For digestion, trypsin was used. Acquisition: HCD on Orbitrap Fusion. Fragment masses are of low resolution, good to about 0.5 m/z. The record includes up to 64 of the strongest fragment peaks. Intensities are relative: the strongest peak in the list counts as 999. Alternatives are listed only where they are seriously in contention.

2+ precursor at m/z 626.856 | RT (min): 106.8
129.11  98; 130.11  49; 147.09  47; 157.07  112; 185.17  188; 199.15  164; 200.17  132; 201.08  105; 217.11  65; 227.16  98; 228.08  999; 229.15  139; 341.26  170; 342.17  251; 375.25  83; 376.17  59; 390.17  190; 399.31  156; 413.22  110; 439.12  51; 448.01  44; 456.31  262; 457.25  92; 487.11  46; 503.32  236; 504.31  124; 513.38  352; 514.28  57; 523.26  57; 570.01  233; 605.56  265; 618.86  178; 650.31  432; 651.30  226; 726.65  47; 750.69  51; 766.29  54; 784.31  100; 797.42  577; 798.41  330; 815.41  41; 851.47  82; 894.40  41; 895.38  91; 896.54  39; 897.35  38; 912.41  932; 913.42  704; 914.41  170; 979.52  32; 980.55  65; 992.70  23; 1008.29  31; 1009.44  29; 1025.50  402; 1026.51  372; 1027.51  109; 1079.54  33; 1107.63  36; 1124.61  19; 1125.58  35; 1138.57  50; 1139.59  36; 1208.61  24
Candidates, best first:
1. [Carbamyl]-ALLDFFLSRK, probability 85%
Elemental formula: C59H93N15O15; Monoisotopic mass: 1251.6976 Da; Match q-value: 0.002
What each peak is: y1-H2O (129.11), y1 (147.09), b2 (228.08), b3 (341.26), y3 (390.17), y6++ (399.31), b4-NH3 (439.12), b4 (456.31), b4 isotope (457.25), y4 (503.32), y8++ (513.38), y9++ (570.01), y5 (650.31), y5 isotope (651.30), y6 (797.42), y6 isotope (798.41), y7-H2O (894.40), y7-NH3 (895.38), y7-NH3 isotope (896.54), y7 (912.41), y8 (1025.50), y9 (1138.57), y9 isotope (1139.59)